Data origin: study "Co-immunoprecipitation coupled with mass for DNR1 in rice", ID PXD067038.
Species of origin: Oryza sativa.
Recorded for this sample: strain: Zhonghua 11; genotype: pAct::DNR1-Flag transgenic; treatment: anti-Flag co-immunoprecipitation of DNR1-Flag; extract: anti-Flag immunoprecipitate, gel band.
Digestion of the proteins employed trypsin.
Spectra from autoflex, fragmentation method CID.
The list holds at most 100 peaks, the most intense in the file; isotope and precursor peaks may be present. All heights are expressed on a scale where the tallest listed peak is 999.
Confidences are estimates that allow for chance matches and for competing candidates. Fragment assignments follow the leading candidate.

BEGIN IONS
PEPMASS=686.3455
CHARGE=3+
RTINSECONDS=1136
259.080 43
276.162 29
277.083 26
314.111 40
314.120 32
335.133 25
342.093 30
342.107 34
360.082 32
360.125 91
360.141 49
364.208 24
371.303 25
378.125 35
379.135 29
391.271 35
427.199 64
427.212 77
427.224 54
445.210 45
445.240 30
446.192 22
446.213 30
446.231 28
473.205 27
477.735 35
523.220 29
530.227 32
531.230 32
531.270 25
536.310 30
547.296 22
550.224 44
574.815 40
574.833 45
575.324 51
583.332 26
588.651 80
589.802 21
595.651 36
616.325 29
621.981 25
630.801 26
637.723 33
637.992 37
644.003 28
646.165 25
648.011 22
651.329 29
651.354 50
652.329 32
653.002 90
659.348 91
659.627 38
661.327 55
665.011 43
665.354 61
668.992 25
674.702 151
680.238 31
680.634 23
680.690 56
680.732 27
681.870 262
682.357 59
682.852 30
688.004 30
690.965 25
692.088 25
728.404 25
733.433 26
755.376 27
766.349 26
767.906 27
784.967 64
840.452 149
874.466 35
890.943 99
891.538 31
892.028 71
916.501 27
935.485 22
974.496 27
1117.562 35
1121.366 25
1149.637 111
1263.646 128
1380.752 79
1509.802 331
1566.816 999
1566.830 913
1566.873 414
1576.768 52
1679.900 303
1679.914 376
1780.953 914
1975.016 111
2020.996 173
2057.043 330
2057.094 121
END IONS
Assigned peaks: 536.310 [y4], 651.329 [y5], 766.349 [y6], 574.815 [y9²⁺], 1263.646 [y10], 681.870 [y11²⁺], 1509.802 [y12], 1566.816 [y13], 1679.900 [y14], 840.452 [y14²⁺], 1780.953 [y15], 277.083 [b2], 360.125 [b3-H2O], 473.205 [b4-H2O], 530.227 [b5-H2O], 1117.562 [b10-H2O], 665.011 [precursor-CH4SO³⁺]
Suggested sequence: EM(ox)TLGFVDLLRDDFIEK
Reliability: 0.99
Alternative assignments: none
Mods: oxidation on M2; Molecular formula: C92H145N21O30S; Precursor mass error: -2.0 ppm; Bond coverage: 10 of 16; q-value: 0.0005